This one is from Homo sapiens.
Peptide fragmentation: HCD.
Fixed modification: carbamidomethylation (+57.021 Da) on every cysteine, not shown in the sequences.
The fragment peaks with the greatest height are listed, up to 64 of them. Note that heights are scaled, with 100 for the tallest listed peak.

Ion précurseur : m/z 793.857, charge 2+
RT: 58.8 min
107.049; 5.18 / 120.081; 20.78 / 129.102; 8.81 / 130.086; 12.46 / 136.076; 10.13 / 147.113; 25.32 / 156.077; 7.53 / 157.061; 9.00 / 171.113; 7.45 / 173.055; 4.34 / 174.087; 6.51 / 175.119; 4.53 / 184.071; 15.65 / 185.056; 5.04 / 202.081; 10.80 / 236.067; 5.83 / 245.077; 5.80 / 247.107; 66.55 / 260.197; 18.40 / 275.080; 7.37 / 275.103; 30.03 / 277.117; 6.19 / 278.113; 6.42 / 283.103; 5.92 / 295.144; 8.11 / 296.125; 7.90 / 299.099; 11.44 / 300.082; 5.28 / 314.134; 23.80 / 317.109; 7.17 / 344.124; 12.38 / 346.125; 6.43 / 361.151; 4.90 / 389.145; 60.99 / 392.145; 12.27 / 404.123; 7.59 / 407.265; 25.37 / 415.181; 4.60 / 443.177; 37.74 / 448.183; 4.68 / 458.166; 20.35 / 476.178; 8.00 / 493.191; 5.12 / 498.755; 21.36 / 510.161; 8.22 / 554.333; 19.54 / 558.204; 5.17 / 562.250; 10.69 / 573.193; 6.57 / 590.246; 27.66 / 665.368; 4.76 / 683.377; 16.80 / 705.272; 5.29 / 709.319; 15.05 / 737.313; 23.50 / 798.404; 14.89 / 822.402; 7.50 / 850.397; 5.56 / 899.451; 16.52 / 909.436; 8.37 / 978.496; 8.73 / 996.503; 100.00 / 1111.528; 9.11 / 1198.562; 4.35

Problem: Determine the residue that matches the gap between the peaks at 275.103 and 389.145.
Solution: The gap comes to 114.042. The residue that fits is asparagine (N), residue mass 114.043.

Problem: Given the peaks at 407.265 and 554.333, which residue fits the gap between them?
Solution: The distance between the peaks is 147.068, which fits the residue mass of phenylalanine (F), 147.068.

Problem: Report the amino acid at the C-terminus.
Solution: K = lysine.

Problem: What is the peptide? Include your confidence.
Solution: (-17.03)-QYNSDPTDEFFLK - almost certain, 99%

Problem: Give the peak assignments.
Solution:
m/z 147.113: y1
m/z 260.197: y2
m/z 407.265: y3
m/z 554.333: y4
m/z 683.377: y5
m/z 798.404: y6
m/z 899.451: y7
m/z 996.503: y8
m/z 498.755: y8++
m/z 1111.528: y9
m/z 1198.562: y10
m/z 275.103: b2
m/z 389.145: b3
m/z 476.178: b4
m/z 129.102: y1-H2O
m/z 130.086: y1-NH3
m/z 665.368: y5-H2O
m/z 978.496: y8-H2O
m/z 458.166: b4-H2O
m/z 573.193: b5-H2O
m/z 247.107: a2
m/z 361.151: a3
m/z 448.183: a4
m/z 174.087: internal NS-CO
m/z 184.071: internal NS-H2O
m/z 202.081: internal NS
m/z 245.077: internal DE
m/z 277.117: internal EF
m/z 278.113: internal YN
m/z 295.144: internal FF
m/z 296.125: internal DPT-H2O
m/z 299.099: internal NSD-H2O
m/z 314.134: internal DPT
m/z 317.109: internal NSD
m/z 346.125: internal TDE
m/z 392.145: internal DEF
m/z 443.177: internal PTDE
m/z 493.191: internal TDEF
m/z 590.246: internal PTDEF
m/z 737.313: internal PTDEFF
m/z 120.081: Imm-F
m/z 136.076: Imm-Y